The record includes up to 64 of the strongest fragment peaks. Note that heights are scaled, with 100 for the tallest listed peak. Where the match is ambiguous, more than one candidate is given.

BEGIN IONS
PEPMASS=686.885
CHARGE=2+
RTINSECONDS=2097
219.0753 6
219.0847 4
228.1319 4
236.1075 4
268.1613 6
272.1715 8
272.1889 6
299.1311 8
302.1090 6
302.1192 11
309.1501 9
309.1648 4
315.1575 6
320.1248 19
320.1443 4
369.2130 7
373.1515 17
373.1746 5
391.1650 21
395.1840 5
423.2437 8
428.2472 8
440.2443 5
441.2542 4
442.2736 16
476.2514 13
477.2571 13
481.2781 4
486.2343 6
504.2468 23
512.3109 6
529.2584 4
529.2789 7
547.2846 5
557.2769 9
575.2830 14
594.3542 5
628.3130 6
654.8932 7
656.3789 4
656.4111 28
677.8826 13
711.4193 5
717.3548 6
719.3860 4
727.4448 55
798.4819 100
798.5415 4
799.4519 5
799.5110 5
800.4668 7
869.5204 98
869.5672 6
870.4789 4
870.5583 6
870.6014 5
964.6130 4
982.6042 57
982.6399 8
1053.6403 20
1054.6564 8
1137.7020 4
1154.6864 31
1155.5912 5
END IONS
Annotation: {"272.17": "y2 +PR", "442.27": "y4 +VA", "656.41": "y6 +TI", "727.44": "y7 +A", "798.48": "y8 +A", "869.52": "y9 +A", "982.60": "y10 +L", "1053.64": "y11 +A", "1154.69": "y12 +T", "320.12": "b3 +M[Oxidation]AT", "391.17": "b4 +A", "504.25": "b5 +L", "575.28": "b6 +A", "717.35": "b8 +AA", "302.12": "b3-H2O", "373.15": "b4-H2O", "486.23": "b5-H2O", "557.28": "b6-H2O", "628.31": "b7-H2O", "476.25": "a5", "677.88": "parent-H2O^2+"}
ID: M[Oxidation]ATALAAATIVAPR
Confidence in the match: firm, 99%
Molecular formula: C59H105N17O18S
Cleavages seen: 9 of 13
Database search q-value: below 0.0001
Observed mass: 1371.755 Da
Peptide ends: one end was not made by the enzyme

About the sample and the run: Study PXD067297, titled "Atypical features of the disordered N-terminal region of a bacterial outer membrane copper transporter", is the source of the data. This sample is of Caulobacter vibrioides NA1000 origin. Sample conditions: strain: NA1000; medium: PYE. Digestion protease: trypsin. Mass spectrometer: timsTOF Pro.